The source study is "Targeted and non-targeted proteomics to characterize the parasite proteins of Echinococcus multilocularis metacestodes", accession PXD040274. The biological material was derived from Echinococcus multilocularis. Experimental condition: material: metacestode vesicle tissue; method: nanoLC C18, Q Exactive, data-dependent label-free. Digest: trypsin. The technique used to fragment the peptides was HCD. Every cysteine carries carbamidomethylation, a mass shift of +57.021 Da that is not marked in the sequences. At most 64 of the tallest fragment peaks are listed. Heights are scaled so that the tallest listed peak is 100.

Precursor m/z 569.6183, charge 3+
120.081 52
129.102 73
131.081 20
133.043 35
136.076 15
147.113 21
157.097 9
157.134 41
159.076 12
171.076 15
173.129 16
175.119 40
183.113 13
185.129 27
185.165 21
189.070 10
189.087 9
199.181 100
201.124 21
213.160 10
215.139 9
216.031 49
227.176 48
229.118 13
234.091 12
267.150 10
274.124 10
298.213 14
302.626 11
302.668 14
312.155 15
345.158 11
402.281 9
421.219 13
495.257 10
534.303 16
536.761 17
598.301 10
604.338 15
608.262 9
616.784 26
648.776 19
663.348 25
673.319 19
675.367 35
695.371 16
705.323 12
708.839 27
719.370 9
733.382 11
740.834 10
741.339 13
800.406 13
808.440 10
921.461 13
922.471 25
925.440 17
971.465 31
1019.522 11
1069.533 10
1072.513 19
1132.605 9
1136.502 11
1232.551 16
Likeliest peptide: ILALCTGNHELYM(ox)R
ID confidence: 0.90
Competing matches: -
Formula: C73H119N21O22S2 | Theoretical neutral mass: 1705.8280 Da | Mass error: +3.0 ppm | Intensity explained: 40% | Bonds covered: 6 of 13 | Order not fixed by the main ion series: T6-E10, L11-M13
Peak labels: 133.04: imm C(cam), 136.08: imm Y, 175.12: y1, 199.18: a2, 227.18: b2, 298.21: b3, 345.16: int ALC, 421.22: y3-CH4SO, 534.30: y4-CH4SO, 598.30: y4, 648.78: y10²⁺, 663.35: y5-CH4SO, 673.32: y11-CH4SO²⁺, 705.32: y11²⁺, 708.84: y12-CH4SO²⁺, 740.83: y12²⁺, 741.34: y12²⁺ isotope, 800.41: y6-CH4SO, 971.47: y8-CH4SO, 1072.51: y9-CH4SO, 1136.50: y9, 1232.55: y10-CH4SO